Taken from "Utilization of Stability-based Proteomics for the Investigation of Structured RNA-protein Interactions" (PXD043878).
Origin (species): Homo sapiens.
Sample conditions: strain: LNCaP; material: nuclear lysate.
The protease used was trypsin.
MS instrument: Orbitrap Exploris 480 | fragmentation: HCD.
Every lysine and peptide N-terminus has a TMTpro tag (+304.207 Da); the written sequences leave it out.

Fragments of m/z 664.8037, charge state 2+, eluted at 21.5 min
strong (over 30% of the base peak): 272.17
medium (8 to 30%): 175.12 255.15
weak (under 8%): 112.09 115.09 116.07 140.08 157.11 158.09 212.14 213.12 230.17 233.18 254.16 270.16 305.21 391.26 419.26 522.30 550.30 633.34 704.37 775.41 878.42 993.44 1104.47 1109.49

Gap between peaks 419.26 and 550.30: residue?
The residue mass of methionine (M) is 131.04, which matches the gap of 131.04.

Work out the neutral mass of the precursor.
It comes to 1327.593 Da, via (m/z − 1.00728) × 2.

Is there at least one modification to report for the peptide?
Yes. Mods: oxidation on M3.

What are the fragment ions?
mz,ion
175.12,y1
272.17,y2
419.26,b1
550.30,b2
157.11,y1-18
158.09,y1-17
254.16,y2-18
255.15,y2-17
633.34,b3-64
704.37,b4-64
775.41,b5-64
878.42,b6-64
993.44,b7-64
391.26,a1
522.30,a2
112.09,imm. R-17
305.21,tag ion

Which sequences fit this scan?
NMM[Oxidation]AACDPR (secure)

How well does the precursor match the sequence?
Calculation gives m/z 664.8077, hence an error of -5.9 ppm.

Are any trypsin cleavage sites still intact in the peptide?
It has none.